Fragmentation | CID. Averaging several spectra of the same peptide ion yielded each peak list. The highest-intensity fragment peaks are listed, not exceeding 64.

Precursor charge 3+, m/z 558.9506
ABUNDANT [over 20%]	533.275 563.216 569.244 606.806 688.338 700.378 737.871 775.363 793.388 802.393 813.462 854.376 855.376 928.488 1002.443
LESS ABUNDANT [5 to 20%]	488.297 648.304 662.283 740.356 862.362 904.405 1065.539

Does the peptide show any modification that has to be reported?
No modification to report.

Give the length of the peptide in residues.
It has 14 residues.

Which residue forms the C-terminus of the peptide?
Lysine [K].

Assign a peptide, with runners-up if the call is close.
AEVYFHDIPDEVIK [99%]

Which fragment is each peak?
488.297 = y4, 700.378 = y6, 813.462 = y7, 928.488 = y8, 1065.539 = y9, 533.275 = y9^2, 606.806 = y10^2, 688.338 = y11^2, 737.871 = y12^2, 802.393 = y13^2, 862.362 = b7, 793.388 = y13-18^2, 563.216 = YFHD internal

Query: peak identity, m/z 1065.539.
The ion at m/z 1065.539 is y9, corresponding to the last 9 residues (HDIPDEVIK), charge 1+.